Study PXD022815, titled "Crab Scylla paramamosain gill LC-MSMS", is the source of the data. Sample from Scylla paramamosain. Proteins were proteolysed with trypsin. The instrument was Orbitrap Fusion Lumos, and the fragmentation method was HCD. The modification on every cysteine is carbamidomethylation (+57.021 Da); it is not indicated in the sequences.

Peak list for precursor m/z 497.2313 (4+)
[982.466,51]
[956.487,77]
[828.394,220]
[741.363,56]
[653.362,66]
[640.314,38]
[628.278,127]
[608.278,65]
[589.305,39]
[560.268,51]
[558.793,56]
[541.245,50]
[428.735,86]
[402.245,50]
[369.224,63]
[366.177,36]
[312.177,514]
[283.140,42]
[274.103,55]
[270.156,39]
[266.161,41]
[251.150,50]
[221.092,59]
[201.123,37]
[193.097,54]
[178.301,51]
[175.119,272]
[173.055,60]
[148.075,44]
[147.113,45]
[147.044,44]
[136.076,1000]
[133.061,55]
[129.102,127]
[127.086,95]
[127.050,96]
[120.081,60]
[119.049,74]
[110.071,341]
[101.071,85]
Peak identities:
y1 +R	175.119
y2 +H	312.177
y4 +ND	541.245
y5 +S	628.278
y6 +L	741.363
y7 +S	828.394
b2 +YG	221.092
y8-NH3	982.466
y9-NH3^2	560.268
a2	193.097
GD internal	173.055
SL internal	201.123
IH internal	251.150
SAD internal	274.103
DIH internal	366.177
imm Q	101.071
imm H	110.071
imm Y	136.076
Best hit: YGDQSADIHK[Carbamyl]SLSNDHR (0.30) or [Carbamyl]-YGDQSADIHKSLSNDHR (0.05) or anything else (0.65)